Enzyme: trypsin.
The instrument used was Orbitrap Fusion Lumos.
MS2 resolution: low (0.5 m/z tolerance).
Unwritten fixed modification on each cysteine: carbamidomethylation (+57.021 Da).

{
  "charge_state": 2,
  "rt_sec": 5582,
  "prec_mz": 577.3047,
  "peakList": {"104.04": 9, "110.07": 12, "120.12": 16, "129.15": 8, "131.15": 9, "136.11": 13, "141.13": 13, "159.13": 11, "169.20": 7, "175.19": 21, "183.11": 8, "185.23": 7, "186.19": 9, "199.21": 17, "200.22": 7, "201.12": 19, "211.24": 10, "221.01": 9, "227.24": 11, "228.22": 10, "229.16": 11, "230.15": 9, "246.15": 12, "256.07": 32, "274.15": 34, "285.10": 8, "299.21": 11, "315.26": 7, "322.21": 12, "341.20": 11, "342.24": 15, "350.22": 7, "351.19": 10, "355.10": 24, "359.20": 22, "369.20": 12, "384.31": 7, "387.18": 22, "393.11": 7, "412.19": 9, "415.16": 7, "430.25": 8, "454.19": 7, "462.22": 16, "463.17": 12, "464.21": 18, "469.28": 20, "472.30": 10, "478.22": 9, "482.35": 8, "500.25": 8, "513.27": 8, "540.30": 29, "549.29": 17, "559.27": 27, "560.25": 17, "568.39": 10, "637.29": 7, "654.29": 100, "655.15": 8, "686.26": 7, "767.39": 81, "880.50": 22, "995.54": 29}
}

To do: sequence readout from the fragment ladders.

A precursor at m/z 577.3047 with charge 2+ means a neutral mass of 1152.595 Da.

y ladder from the C-terminus, baseline water + proton = 19.018:
y1 175.19: +156.17 = R
y2 322.21: +147.02 = F
y3 469.28: +147.07 = F
y4 540.30: +71.02 = A
y5 654.29: +113.99 = N
y6 767.39: +113.10 = L/I
y7 880.50: +113.11 = L/I
y8 995.54: +115.04 = D
From: last y ion; to: whole peptide (MH+); difference: 158.06 = possibly A + S, or G + T

With a proton (1.007) as the starting point, the b ladder from the N-terminus reads:
b2 159.13: +158.12 = possibly A + S, or G + T
b3 274.15: +115.02 = D
b4 387.18: +113.03 = L/I
b5 500.25: +113.07 = L/I

That gives <158.12>DLLNAFFR; these steps do not settle the rest. Mass does not tell L from I, so L stands for either.

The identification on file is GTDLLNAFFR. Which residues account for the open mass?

- GT: calculated 158.069, observed 158.12
The peptide's calculated mass is 1152.593 Da.

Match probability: 99%
Matched peaks:
| m/z | ion |
|---|---|
| 120.12 | immonium F |
| 131.15 | a2+ |
| 141.13 | b2-H2O+ |
| 159.13 | b2+ |
| 175.19 | y1+ |
| 246.15 | a3+ |
| 256.07 | b3-H2O+ |
| 274.15 | b3+ |
| 322.21 | y2+ |
| 359.20 | a4+ |
| 369.20 | b4-H2O+ |
| 384.31 | y6++ |
| 387.18 | b4+ |
| 469.28 | y3+ |
| 472.30 | a5+ |
| 482.35 | b5-H2O+ |
| 500.25 | b5+ |
| 540.30 | y4+ |
| 568.39 | parent-H2O++ |
| 637.29 | y5-NH3+ |
| 654.29 | y5+ |
| 655.15 | y5+ 13C |
| 767.39 | y6+ |
| 880.50 | y7+ |
| 995.54 | y8+ |